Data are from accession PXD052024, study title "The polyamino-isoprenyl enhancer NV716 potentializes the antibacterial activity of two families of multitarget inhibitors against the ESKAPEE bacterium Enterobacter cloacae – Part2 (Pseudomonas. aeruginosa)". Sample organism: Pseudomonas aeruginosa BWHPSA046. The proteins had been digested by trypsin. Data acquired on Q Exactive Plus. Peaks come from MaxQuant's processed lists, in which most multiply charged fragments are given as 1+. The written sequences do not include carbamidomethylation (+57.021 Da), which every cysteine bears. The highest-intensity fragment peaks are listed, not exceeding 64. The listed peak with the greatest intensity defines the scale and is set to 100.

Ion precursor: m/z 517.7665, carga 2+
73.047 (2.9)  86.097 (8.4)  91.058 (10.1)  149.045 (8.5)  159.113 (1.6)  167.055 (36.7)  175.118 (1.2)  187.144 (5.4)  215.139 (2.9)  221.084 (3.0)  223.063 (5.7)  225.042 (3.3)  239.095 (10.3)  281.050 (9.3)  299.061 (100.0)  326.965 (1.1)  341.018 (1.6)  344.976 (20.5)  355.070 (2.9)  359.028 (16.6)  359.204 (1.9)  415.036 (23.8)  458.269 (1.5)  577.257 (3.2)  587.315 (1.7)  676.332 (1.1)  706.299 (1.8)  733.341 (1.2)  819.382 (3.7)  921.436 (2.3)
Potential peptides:
  IGNYEVPSR (90%)
Modified residues: none | Formula: C45H71N13O15 | Calculated mass: 1033.5193 Da | Precursor mass error: -0.8 ppm | Bond coverage: 5 of 8 | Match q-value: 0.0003 | Residues the ladder does not order: G2-Y4, P7-S8
Matched peaks:
- imm. L/I, 86.097
- y1+, 175.118
- y3+, 359.204
- y4+, 458.269
- b5+, 577.257
- y5+, 587.315
- b6+, 676.332
- y6-NH3+, 733.341
- y8+, 921.436